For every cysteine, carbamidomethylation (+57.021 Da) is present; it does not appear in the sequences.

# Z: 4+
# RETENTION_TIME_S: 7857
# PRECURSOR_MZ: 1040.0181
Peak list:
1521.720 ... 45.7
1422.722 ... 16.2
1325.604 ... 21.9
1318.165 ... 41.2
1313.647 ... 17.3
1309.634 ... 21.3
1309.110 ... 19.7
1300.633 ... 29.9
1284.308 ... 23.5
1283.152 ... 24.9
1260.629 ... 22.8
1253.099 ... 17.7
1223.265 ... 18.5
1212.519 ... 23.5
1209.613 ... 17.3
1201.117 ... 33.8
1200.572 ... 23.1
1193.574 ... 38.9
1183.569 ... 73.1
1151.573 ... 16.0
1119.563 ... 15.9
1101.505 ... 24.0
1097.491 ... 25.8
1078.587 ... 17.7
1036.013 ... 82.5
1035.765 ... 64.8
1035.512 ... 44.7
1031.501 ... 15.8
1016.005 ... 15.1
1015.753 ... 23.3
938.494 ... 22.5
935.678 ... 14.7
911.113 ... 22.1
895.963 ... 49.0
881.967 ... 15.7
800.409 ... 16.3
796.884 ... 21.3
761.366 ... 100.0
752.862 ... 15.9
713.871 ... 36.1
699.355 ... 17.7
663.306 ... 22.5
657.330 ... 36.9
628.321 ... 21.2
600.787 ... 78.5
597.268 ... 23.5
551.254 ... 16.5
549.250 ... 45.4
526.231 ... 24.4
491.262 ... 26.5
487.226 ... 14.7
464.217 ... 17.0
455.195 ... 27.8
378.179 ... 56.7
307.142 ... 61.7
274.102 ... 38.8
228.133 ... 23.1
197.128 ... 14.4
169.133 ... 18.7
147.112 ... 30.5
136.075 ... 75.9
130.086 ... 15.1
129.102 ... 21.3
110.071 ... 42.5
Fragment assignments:
147.112	y1
307.142	y2
378.179	y3
491.262	y4
628.321	y5
699.355	y6
800.409	y7
1097.491	y9
549.250	y9^2
1212.519	y10
1325.604	y11
663.306	y11^2
1521.720	y13
761.366	y13^2
796.884	y14^2
1183.569	y22^2
1309.110	y24^2
455.195	b4
526.231	b5
597.268	b6
1101.505	b11
1200.572	b12
1313.647	b13
895.963	b17^2
1201.117	b24^2
1318.165	b26^2
129.102	y1-H2O
130.086	y1-NH3
1035.512	p-NH3^4
169.133	int(PV-CO)
197.128	int(PV)
228.133	int(QV)
110.071	immonium H
136.075	immonium Y
1035.765	p-NH3^4 M+1
1036.013	p-NH3^4 M+2
Top hit: PPMEAAGFTAQVIILNHPGQISAGYAPVLDCHTAHIACK at M+1 [probable]
Modifications: only the fixed ones
Formula: C184H287N51O53S3
Theoretical neutral mass: 4155.0492 Da
Protein: Elongation factor 1-alpha 1 (EEF1A1, P68104)
Species: Homo sapiens

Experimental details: Sample origin: Homo sapiens. The sample: method: strong cation exchange fractionation; extract: strong cation exchange peptide fraction; fraction: SCX fraction X. Fragmentation: HCD.